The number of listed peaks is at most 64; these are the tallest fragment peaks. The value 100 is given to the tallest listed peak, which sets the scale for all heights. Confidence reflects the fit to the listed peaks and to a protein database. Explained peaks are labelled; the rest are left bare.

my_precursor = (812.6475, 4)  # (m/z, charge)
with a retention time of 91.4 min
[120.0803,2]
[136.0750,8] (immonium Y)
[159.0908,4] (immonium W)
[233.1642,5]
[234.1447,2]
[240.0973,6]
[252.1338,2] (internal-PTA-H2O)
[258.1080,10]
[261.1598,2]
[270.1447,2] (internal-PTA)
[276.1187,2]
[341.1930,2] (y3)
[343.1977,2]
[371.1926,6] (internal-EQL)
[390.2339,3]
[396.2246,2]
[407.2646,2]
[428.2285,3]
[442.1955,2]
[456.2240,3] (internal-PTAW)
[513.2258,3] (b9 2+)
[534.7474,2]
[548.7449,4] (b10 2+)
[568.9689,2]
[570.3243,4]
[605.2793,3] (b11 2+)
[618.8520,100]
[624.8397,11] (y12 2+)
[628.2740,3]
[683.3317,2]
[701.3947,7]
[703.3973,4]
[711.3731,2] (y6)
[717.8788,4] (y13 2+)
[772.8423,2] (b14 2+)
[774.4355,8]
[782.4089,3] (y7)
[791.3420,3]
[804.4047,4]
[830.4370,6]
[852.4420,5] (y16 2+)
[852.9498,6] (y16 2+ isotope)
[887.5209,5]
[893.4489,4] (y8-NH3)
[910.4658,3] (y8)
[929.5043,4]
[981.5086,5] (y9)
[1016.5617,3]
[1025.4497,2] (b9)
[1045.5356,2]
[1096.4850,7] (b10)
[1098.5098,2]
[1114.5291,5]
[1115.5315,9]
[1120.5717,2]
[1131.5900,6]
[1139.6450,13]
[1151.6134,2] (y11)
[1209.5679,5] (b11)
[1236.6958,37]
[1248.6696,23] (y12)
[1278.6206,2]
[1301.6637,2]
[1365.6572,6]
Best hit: YGENPHQQAALYGDPTAWPGLAQAEQLHGK
Estimated confidence: 0.90
Modified residues: none
Elemental formula: C145H211N41O45
Calculated mass: 3246.5483 Da
Precursor error: +3.9 ppm
Matched intensity: 30%
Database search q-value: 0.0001
Source protein: Bifunctional purine biosynthesis protein PurH (purH, P9WHM7)
Position in protein: 225-254
Taxon: Mycobacterium tuberculosis
Probable second peptide in the scan: FLSM(ox)DEIAAEIGVSK, 2+, precursor 813.41. Ions: 234.1447 -> y2 | 261.1598 -> b2 | 390.2339 -> y4 | 703.3973 -> y7 | 774.4355 -> y8 | 887.5209 -> y9 | 1016.5617 -> y10 | 1131.5900 -> y11 | 1278.6206 -> y12 | 1365.6572 -> y13

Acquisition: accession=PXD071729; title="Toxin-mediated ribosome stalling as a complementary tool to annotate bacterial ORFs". Taxonomy: Mycobacterium tuberculosis H37Rv. The protease here was trypsin. Data were collected on Orbitrap Eclipse.